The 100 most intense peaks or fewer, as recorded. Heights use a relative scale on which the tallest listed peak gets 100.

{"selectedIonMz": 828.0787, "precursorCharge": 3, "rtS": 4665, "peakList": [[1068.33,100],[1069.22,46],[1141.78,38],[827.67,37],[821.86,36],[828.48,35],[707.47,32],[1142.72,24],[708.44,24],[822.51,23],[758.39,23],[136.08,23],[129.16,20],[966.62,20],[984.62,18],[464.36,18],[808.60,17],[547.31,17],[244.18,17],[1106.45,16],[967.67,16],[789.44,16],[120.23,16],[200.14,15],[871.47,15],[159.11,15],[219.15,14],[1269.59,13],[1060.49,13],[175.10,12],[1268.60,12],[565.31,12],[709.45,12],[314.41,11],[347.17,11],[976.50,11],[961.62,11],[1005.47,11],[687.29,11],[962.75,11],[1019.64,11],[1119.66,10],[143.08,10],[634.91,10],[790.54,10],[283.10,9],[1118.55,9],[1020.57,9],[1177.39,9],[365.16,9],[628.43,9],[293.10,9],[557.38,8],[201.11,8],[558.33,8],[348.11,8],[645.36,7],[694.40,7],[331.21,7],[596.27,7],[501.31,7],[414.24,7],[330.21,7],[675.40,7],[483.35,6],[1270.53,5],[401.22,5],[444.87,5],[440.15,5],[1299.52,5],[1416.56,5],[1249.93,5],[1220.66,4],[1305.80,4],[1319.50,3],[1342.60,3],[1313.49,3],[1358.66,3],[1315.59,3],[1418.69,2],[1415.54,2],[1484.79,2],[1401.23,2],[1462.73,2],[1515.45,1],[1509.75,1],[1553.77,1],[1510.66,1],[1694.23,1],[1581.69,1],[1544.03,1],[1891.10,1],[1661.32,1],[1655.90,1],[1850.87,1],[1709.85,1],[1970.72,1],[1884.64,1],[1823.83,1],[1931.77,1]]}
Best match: QAFPNTNRWFLTCINQPQFR at M+1
Confidence: probable
Also possible: Q[+0.9840]AFPNTNRWFLTCINQPQFR - outside chance
PTMs: none | Chemical formula: C113H165N33O29S | Monoisotopic mass: 2480.2172 Da | Share of listed intensity explained: 30% | Cleavages seen: 10 of 19 | Protein: Elongation factor 1-gamma (Eef1g, Q9D8N0) | Residues: 182-201 | Neutral mass: 2481.214 Da (M+1 peak) | Order taken from the database: N5-L11, C13-I14, P17-F19
Fragment matches (best match):
imm(F) 120.23
imm(W) 159.11
y1 175.10
b2 200.14
b3 347.17
y4 547.31
y5 675.40
y6 789.44
prec-H2O^3+ 821.86
y8 1005.47
y16^2+ 1019.64
y17^2+ 1068.33
y9 1106.45
y18^2+ 1141.78
y19^2+ 1177.39
b11-NH3 1358.66

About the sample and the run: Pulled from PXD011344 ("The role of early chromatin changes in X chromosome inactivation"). Species of origin: Mus musculus. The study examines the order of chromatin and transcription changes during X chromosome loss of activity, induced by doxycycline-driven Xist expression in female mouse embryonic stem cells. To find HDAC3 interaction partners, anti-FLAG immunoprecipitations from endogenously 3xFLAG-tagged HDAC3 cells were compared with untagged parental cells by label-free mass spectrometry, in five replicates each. Sample details: strain: TX1072 female embryonic stem cell line or derived clone; material: embryonic stem cell nuclear extract; extract: anti-FLAG immunoprecipitation, on-bead digest. Enzyme: trypsin. Precursors were fragmented using HCD; instrument: Orbitrap Fusion. Fragment m/z values are accurate only to about 0.5.